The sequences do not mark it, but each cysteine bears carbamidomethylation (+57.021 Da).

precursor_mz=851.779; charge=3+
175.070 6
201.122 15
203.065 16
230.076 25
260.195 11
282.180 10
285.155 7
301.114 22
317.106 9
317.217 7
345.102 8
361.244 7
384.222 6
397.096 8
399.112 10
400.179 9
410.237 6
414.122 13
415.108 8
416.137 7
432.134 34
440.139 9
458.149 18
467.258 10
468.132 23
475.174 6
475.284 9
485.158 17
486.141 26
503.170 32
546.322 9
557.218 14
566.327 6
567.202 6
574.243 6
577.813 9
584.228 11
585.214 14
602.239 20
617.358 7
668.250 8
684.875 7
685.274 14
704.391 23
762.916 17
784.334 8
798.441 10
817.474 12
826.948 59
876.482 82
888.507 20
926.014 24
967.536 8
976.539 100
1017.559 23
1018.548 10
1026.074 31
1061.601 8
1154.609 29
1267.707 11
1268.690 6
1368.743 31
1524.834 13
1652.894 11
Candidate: SDNDAVTVVGAGVTLHEAISAANTLK
ID confidence: 99%
Mods: none
Chemical formula: C108H181N31O40
Theoretical neutral mass: 2552.3082 Da
Share of listed intensity explained: 85%
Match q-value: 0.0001
Source protein: Transketolase (TRIADDRAFT_37809, B3S0U4)
Protein positions: 501-526
Neutral mass: 2552.315 Da
Order not fixed by the main ion series: S1-D2, G12-V13, L25-K26
Marked peaks:
260.195 y(2)
361.244 y(3)
475.284 y(4)
546.322 y(5)
617.358 y(6)
704.391 y(7)
817.474 y(8)
888.507 y(9)
1017.559 y(10)
1154.609 y(11)
577.813 y(11) 2+
1267.707 y(12)
1368.743 y(13)
684.875 y(13) 2+
1524.834 y(15)
762.916 y(15) 2+
798.441 y(16) 2+
1652.894 y(17)
826.948 y(17) 2+
876.482 y(18) 2+
926.014 y(19) 2+
976.539 y(20) 2+
1026.074 y(21) 2+
1061.601 y(22) 2+
203.065 b(2)
317.106 b(3)
432.134 b(4)
503.170 b(5)
602.239 b(6)
967.536 y(20)-H2O 2+
414.122 b(4)-H2O
415.108 b(4)-NH3
485.158 b(5)-H2O
486.141 b(5)-NH3
584.228 b(6)-H2O
585.214 b(6)-NH3
685.274 b(7)-H2O
784.334 b(8)-H2O
175.070 a(2)
475.174 a(5)
574.243 a(6)
201.122 internal VT
230.076 internal DN
285.155 internal VGAG
301.114 internal NDA
345.102 internal DND
400.179 internal NDAV
416.137 internal DNDA

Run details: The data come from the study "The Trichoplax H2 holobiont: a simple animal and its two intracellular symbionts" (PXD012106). Sample origin: Trichoplax sp. H2. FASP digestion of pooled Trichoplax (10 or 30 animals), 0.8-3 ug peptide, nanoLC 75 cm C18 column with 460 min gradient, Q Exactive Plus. The sample: material: whole animals. The digesting enzyme was trypsin. The peptide ions were fragmented by HCD.